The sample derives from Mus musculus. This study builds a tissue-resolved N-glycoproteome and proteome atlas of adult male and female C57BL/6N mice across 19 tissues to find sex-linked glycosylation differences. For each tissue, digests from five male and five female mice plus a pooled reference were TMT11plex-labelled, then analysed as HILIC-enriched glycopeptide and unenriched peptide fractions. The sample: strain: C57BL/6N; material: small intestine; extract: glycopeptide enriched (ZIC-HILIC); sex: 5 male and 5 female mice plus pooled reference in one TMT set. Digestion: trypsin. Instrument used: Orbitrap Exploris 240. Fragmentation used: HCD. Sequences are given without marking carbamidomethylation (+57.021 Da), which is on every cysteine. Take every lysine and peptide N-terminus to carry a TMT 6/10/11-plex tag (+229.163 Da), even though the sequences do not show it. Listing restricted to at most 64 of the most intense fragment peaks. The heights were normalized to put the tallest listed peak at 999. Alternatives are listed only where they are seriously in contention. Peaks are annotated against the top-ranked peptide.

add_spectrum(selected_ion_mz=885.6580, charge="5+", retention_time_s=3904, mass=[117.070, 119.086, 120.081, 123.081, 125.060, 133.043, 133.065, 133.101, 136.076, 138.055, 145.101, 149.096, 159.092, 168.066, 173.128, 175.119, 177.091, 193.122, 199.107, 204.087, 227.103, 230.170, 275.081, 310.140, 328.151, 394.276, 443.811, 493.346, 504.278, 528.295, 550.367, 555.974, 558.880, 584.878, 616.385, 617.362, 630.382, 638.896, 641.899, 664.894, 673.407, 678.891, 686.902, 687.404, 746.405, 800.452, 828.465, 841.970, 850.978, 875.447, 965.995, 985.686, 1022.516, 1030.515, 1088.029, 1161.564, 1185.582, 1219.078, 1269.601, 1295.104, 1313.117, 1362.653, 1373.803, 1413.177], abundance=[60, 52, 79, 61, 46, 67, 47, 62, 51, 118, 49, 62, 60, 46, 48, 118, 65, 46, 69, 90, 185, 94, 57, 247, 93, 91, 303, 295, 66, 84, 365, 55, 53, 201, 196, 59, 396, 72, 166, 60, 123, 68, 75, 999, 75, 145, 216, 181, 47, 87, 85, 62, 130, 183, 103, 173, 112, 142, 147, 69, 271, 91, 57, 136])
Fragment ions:
ion	m/z
F immonium	120.081
C(cam) immonium	133.043
Y immonium	136.076
y1	175.119
internal PE-CO	199.107
internal PE	227.103
whole tag	230.170
internal NC	275.081
internal PET-H2O	310.140
internal PET	328.151
b3 2+	394.276
b4 2+	443.811
b5 2+	493.346
y4	504.278
b6 2+	550.367
y5	617.362
b7 2+	630.382
b8-NH3 2+	678.891
b8 2+	687.404
y6	746.405
b10 2+	800.452
y11 2+	828.465
b11-H2O 2+	841.970
b11 2+	850.978
y7	875.447
y13 2+	965.995
b5	985.686
y8	1022.516
y14 2+	1030.515
y15 2+	1088.029
y16 2+	1161.564
y9	1185.582
y17 2+	1219.078
y18 2+	1269.601
y19 2+	1313.117
y20 2+	1362.653
b8	1373.803
y21 2+	1413.177
Proposed peptide: KTVVVNCNPETVSTDFDECDKLYFEELSLER [high]
Elemental formula: C185[13C]12H310N43[15N]3O64S2
Theoretical neutral mass: 4423.2172 Da
Error: +8.2 ppm
Explained intensity: 75%
Bond coverage: 23 of 30
Protein match: Carbamoyl-phosphate synthase [ammonia], mitochondrial (Cps1, Q8C196)
Residues: 1009-1039
Taxon: Mus musculus
Stretches of unproven order: K1-V3, P9-E10, C19-D20, K21-L22, S28-E30